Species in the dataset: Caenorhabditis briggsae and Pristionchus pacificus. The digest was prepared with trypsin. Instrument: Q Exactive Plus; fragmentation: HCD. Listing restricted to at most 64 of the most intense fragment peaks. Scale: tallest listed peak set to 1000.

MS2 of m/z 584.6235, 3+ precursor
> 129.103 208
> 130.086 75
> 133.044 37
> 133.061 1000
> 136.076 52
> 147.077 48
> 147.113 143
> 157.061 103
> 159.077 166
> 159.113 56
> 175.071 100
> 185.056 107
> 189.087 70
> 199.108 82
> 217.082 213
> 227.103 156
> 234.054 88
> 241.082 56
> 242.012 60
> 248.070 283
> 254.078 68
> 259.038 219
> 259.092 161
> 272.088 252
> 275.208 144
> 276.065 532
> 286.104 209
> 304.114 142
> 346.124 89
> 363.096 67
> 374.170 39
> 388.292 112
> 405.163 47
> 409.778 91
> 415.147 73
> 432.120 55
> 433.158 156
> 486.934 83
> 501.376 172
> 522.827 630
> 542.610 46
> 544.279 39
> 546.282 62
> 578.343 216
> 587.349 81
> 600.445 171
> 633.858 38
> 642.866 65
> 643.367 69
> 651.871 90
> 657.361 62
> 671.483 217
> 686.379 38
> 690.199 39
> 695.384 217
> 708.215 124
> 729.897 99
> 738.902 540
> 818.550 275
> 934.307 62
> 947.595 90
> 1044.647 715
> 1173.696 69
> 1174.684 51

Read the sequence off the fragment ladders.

Neutral precursor mass: 1750.849 Da, from m/z 584.6235 at charge 3+.

y ladder from the C-terminus, baseline water + proton = 19.018:
y1 147.113: +128.095 = K
y2 275.208: +128.095 = K
y3 388.292: +113.084 = L/I
y4 501.376: +113.084 = L/I
y5 600.445: +99.069 = V
y6 671.483: +71.038 = A
y7 818.550: +147.067 = F
y8 947.595: +129.045 = E
y9 1044.647: +97.052 = P
y10 1173.696: +129.049 = E
Last y ion to MH+: 578.16 = an open gap

b fragments, read from the N-terminus, starting with one proton (1.007):
b2 276.065: +275.058 = possibly C(+57.02) + D (order not shown)
b3 363.096: +87.031 = S
b? 708.215: +345.119 = an open gap
b? 934.307: +226.092 = possibly E + P (order not shown)

From b 363.096, y 1173.696 and the neutral mass: 216.07 = possibly D + T, or E + S (order not shown)

The steps fix <275.058>S<216.07>EPEFAVLLKK, where a mass stands for residues that they leave open. L stands for leucine or isoleucine, which have the same mass.

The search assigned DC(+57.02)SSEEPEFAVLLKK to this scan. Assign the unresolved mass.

DC(+57.02) weighs 275.058, for the gap of 275.058.
SE weighs 216.075, for the gap of 216.07.
Calculated mass 1750.845 Da; observed 1750.849 Da.

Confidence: secure, 99%
Assigned peaks:
129.103  y1-H2O
130.086  y1-NH3
133.044  Imm-C(cam)
147.077  int. SS-CO
147.113  y1
157.061  int. SS-H2O
175.071  int. SS
189.087  int. SE-CO
199.108  int. EP-CO
217.082  int. SE
227.103  int. EP
241.082  int. EE-H2O
248.070  a2
259.092  int. EE
275.208  y2
276.065  b2
286.104  int. SSE-H2O
304.114  int. SSE
346.124  int. SEE
363.096  b3
374.170  int. PEF
388.292  y3
409.778  y7^2
432.120  b4-H2O
433.158  int. SSEE
501.376  y4
522.827  y9^2
544.279  int. PEFAV
546.282  y14^3
578.343  y10-H2O^2
587.349  y10^2
600.445  y5
642.866  y11-H2O^2
643.367  y11-H2O^2+i
651.871  y11^2
657.361  int. PEFAVL
671.483  y6
686.379  y12-H2O^2
690.199  b6-H2O
695.384  y12^2
708.215  b6
729.897  y13-H2O^2
738.902  y13^2
818.550  y7
934.307  b8
947.595  y8
1044.647  y9
1173.696  y10